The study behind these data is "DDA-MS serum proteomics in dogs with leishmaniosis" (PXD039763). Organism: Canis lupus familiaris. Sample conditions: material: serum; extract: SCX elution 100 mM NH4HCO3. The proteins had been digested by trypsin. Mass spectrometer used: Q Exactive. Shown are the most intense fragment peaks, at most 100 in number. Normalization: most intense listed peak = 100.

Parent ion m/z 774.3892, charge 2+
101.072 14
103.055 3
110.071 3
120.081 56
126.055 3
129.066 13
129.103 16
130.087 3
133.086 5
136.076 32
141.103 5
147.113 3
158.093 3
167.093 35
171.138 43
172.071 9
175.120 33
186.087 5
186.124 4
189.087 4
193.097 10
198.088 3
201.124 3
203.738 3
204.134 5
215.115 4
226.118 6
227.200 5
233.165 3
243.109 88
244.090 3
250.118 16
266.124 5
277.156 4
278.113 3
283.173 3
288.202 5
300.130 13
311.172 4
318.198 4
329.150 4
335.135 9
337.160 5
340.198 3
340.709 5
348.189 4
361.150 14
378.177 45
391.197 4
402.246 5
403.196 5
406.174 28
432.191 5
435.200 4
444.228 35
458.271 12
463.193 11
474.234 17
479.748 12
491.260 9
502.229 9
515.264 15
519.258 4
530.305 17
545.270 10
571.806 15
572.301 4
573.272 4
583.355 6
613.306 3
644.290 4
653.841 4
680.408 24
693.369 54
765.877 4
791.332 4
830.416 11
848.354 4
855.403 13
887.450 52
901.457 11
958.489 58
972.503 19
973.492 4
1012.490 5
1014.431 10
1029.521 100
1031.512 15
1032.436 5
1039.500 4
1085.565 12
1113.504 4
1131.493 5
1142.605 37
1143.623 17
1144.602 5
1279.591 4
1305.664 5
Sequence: AGNYLAAH[Carbamidomethyl]YQNLR
Match confidence: highly likely, 90%
Modified residues: carbamidomethylation on H8; Calculated mass: 1546.7641 Da; Mass error: -0.1 ppm; Share of listed intensity explained: 60%; Bonds covered: 11 of 12; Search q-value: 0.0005; Precursor neutral mass: 1546.764 Da
Fragment ions: 101.072 = a2, 110.071 = Imm-H, 129.066 = b2, 136.076 = Imm-Y, 158.093 = y1-NH3, 172.071 = int GN, 175.120 = y1, 215.115 = a3, 243.109 = b3, 250.118 = int NY-CO, 266.124 = int AH[Carbamidomethyl], 277.156 = int YL, 278.113 = int NY, 288.202 = y2, 335.135 = int GNY, 337.160 = int AAH[Carbamidomethyl], 378.177 = a4, 391.197 = int NYL, 402.246 = y3, 406.174 = b4, 444.228 = y6(2+), 479.748 = y7(2+), 491.260 = a5, 502.229 = b5-NH3, 515.264 = y8(2+), 519.258 = b5, 530.305 = y4, 571.806 = y9(2+), 573.272 = b6-NH3, 693.369 = y5, 765.877 = precursor-NH3(2+), 855.403 = b8, 887.450 = y6, 958.489 = y7, 1012.490 = y8-NH3, 1029.521 = y8, 1142.605 = y9, 1305.664 = y10